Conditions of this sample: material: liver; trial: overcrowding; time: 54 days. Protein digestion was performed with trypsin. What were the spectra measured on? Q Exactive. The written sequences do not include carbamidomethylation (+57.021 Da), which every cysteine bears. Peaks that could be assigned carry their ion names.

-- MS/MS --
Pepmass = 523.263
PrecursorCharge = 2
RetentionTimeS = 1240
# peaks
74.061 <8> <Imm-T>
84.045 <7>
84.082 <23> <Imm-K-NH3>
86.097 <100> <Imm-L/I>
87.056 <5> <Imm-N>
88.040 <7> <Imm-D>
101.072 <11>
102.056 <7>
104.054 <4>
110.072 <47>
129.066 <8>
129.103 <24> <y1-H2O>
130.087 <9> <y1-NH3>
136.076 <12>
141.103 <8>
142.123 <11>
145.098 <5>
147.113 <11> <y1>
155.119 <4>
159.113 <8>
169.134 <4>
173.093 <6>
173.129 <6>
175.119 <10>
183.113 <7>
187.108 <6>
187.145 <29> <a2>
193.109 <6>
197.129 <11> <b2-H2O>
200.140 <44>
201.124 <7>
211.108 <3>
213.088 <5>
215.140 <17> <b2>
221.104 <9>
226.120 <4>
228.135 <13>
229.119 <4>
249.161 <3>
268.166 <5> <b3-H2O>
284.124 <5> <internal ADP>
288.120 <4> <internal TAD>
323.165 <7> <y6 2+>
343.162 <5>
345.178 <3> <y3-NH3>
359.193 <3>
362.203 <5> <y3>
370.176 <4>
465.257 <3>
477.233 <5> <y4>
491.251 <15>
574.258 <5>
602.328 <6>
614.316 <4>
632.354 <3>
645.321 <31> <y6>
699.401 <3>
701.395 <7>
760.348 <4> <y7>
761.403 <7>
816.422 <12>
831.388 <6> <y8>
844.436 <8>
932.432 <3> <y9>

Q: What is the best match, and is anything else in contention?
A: ITADPADNTK
Match probability: 99%